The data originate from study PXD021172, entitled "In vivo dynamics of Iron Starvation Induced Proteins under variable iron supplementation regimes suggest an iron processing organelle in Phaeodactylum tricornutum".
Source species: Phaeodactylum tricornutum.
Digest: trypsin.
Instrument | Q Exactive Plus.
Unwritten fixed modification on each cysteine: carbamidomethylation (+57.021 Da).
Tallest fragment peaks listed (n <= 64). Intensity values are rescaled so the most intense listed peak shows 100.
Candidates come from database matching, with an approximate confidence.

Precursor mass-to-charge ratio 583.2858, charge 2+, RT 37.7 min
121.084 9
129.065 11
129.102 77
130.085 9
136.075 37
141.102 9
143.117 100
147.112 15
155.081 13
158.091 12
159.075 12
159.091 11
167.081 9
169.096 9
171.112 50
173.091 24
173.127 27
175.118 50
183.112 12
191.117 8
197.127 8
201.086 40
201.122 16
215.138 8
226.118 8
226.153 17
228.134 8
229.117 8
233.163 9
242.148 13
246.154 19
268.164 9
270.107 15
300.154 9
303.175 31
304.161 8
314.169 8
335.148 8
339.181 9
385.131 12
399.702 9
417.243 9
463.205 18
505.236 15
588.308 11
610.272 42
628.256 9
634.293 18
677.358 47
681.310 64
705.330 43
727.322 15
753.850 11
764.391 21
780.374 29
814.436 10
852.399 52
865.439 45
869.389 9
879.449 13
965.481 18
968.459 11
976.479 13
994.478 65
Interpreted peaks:
ion	m/z
y1 +R	175.118
y2 +A	246.154
y5 +CEV	634.293
y6 +A	705.330
y7 +F	852.399
y8 +I	965.481
b2 +AE	201.086
b3 +I	314.169
y1-NH3	158.091
a2	173.091
internal EVA	300.154
Candidates, best first:
1. AEIFACEVAR, secure, 99%
Chemical formula: C50H80N14O16S
Intensity explained: 22%
Species: Phaeodactylum tricornutum